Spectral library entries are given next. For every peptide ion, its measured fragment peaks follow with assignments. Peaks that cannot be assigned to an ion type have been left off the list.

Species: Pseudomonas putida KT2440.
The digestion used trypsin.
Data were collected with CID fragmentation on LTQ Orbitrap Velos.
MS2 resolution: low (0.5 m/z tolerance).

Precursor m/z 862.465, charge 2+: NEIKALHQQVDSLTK
(357.3 34) "b3";
(448.2 52) "y4";
(449.3 12) "y4 iso1";
(538.3 9) "b5-18";
(539.3 10) "b5-17";
(556.3 12) "b5";
(563.3 17) "y5";
(620.3 8) "y11(2+)";
(641.1 7) "a6";
(662.3 16) "y6";
(669.4 23) "b6";
(682.3 8) "b12(2+)";
(684.5 31) "y12(2+)";
(741.0 55) "y13(2+)";
(789.4 21) "b14(2+) or b7-17";
(790.3 23) "y7";
(806.2 47) "b7";
(807.3 14) "b7 iso1";
(900.4 15) "y8-18";
(901.3 25) "y8-17";
(902.3 11) "y8-17 iso1";
(918.3 37) "y8";
(919.3 13) "y8 iso1";
(934.4 21) "b8";
(1037.3 9) "y9-18";
(1055.4 100) "y9";
(1056.3 51) "y9 iso1";
(1161.4 15) "b10";
(1168.4 50) "y10";
(1169.4 30) "y10 iso1";
(1221.5 11) "y11-18";
(1222.5 9) "y11-18 iso1";
(1239.4 69) "y11";
(1240.4 29) "y11 iso1";
(1259.4 10) "b11-17";
(1260.5 7) "b11-17 iso1";
(1276.4 52) "b11";
(1277.4 32) "b11 iso1";
(1367.5 23) "y12";
(1368.5 12) "y12 iso1";
(1459.6 10) "b13-17";
(1476.6 10) "b13";
(1477.5 8) "b13 iso1"
How sure: 0.99